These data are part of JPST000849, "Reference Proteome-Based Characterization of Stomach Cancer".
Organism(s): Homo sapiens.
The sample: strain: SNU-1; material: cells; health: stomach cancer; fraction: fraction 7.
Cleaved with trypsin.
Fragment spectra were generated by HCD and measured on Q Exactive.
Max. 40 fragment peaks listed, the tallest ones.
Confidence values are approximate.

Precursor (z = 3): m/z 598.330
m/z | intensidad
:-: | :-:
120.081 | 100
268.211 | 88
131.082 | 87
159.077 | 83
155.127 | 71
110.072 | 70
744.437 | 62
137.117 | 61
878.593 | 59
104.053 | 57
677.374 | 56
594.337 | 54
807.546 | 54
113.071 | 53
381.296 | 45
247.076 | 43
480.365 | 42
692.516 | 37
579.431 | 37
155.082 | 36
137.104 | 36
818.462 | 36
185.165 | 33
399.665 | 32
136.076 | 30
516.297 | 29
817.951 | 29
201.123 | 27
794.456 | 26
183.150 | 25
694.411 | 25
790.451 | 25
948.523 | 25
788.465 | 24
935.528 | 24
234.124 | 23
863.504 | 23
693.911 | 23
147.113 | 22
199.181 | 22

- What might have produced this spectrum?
  GTM[+15.9949]TTGHNVADLVVILK[+8.0142] (confidence 0.99)

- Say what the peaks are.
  {"268.211": "y2+", "131.082": "a2+", "159.077": "b2+", "155.127": "y1+", "110.072": "H immonium", "744.437": "y14++", "137.117": "y1-H2O+", "104.053": "M immonium", "807.546": "y7+", "381.296": "y3+", "480.365": "y4+", "692.516": "y6+", "579.431": "y5+", "399.665": "b8-H2O++", "817.951": "y15++", "694.411": "y13++ 13C", "693.911": "y13++"}

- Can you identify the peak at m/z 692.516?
  m/z 692.516, ion y6+, the last 6 residues (LVVILK), charge 1+.

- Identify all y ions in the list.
  y1, y2, y3, y4, y5, y6, y7, y13, y14 and y15.